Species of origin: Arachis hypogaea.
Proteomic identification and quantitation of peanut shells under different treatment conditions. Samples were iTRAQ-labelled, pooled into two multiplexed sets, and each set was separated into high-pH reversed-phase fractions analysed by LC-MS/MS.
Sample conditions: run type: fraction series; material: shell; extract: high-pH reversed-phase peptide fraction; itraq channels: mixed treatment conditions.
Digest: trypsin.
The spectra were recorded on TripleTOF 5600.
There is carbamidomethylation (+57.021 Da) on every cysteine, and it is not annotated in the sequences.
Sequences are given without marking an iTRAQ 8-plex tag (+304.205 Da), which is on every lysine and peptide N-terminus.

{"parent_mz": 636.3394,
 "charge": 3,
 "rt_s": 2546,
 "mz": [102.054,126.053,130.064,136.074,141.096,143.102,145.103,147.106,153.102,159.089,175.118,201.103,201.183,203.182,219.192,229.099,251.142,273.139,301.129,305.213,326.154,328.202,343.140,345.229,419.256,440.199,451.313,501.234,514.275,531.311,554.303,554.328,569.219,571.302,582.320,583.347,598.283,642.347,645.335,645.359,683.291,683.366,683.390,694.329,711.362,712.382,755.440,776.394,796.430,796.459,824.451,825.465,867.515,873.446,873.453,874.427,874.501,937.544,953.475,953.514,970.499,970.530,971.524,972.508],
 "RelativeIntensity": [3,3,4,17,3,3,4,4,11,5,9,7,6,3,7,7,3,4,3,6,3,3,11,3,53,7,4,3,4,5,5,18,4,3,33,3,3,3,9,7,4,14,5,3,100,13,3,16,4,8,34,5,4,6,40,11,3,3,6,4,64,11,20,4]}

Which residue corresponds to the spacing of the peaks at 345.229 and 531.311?
Difference 186.082, in line with tryptophan (W) (residue mass 186.079).

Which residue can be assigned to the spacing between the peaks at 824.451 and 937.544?
The step is 113.093; leucine or isoleucine (L/I) has residue mass 113.084 and matches it.

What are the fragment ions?
175.12  y1 +R
345.23  y3 +GI
531.31  y4 +W
645.34  y5 +N
776.39  y6 +M
873.45  y7 +P
970.50  y8 +P
419.26  b1 +N
582.32  b2 +Y
711.36  b3 +E
824.45  b4 +I
937.54  b5 +I
328.20  y3-NH3
514.28  y4-NH3
953.48  y8-NH3
694.33  b3-NH3
554.33  a2
683.37  a3
796.46  a4
273.14  internal-NW-CO
301.13  internal-NW
326.15  internal-PPM
440.20  internal-PPMN
136.07  imm Y
159.09  imm W
305.21  intact tag

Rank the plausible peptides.
NYEIIPPMNWGIR
Confidence: high, 99%

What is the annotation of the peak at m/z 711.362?
That peak, m/z 711.362, is b3: the first 3 residues (NYE), charge 1+.

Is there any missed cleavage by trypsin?
No missed sites.

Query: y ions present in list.
y1, y3, y4, y5, y6, y7 and y8.